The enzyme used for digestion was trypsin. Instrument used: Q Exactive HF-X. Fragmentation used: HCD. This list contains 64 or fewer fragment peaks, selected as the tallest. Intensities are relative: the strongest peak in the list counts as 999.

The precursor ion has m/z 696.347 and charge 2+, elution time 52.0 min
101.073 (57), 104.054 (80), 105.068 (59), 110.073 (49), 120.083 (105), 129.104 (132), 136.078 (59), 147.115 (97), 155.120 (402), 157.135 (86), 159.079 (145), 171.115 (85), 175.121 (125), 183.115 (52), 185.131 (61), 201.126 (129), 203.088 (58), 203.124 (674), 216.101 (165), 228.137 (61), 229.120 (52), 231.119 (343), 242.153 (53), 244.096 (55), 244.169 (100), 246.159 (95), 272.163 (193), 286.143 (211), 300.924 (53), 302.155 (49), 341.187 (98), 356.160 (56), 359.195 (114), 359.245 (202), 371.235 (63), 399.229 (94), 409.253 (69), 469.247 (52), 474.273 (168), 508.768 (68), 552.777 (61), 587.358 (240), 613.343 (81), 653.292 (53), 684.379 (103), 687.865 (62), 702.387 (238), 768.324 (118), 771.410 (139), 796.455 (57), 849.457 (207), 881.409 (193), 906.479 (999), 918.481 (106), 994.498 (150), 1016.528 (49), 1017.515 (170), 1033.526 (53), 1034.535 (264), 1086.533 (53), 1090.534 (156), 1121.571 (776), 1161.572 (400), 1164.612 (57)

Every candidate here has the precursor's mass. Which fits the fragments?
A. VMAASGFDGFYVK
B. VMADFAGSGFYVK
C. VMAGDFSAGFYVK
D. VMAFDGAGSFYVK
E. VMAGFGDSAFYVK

Option C. Matching the b and y ions to the spectrum gives 7 for A, 7 for B, 10 for C, 7 for D and 6 for E.

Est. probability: 0.99
Peak labels:
147.115	y1
409.253	y3
613.343	y5
684.379	y6
771.410	y7
918.481	y8
1090.534	y10
1161.572	y11
231.119	b2
302.155	b3
129.104	y1-H2O
203.124	a2
216.101	int. SAG
244.096	int. AGD
104.054	imm(M)
120.083	imm(F)
136.078	imm(Y)
Probable second peptide in the scan: IDGLLIDEDYAR (2+), giving y1 175.121, b2 229.120, y2 246.159, b3 286.143, b4 399.229, y5 653.292, y6 768.324, y7 881.409, y8 994.498, y10 1164.612